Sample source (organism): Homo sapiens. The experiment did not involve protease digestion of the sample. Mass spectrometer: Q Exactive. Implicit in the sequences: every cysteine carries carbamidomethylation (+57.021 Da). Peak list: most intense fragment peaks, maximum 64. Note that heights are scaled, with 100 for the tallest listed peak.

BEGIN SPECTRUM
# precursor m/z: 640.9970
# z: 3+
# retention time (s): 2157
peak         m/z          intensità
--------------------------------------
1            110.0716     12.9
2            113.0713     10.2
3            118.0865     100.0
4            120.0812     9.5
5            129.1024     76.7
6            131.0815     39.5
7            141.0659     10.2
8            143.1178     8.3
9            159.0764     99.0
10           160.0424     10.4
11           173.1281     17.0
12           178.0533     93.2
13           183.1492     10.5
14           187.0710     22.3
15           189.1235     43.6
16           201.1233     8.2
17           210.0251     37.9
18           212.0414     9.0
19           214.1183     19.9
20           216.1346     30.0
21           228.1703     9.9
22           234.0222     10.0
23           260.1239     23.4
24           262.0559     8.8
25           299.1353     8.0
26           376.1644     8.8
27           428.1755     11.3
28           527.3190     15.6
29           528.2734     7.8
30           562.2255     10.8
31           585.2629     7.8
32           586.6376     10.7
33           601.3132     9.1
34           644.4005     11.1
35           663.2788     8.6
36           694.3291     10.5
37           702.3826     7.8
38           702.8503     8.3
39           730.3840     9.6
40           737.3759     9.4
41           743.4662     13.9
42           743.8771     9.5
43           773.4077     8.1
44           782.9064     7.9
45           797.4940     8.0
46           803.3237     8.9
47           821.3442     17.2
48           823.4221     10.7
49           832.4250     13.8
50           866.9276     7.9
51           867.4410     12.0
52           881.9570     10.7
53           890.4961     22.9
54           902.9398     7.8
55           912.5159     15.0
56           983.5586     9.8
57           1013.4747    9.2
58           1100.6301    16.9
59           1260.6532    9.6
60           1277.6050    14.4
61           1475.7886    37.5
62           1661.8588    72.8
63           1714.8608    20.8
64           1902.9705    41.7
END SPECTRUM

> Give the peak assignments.
118.0865 y1
189.1235 y2
644.4005 y6
743.4662 y7
890.4961 y8
1100.6301 y10
1260.6532 y11
1475.7886 y13
1661.8588 y15
881.9570 y16^2
159.0764 b2
260.1239 b3
821.3442 b8
1277.6050 b12
866.9276 b16^2
141.0659 b2-H2O
299.1353 b4-H2O
428.1755 b5-H2O
803.3237 b8-H2O
1013.4747 b10-H2O
694.3291 b13-H2O^2
743.8771 b14-H2O^2
1714.8608 b16-H2O
131.0815 a2
187.0710 internal-GE
216.1346 internal-SK
228.1703 internal-VK
376.1644 internal-SKC

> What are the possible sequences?
TGTGESKCPLM[+15.9949]VKVLDAV (confidence 0.99)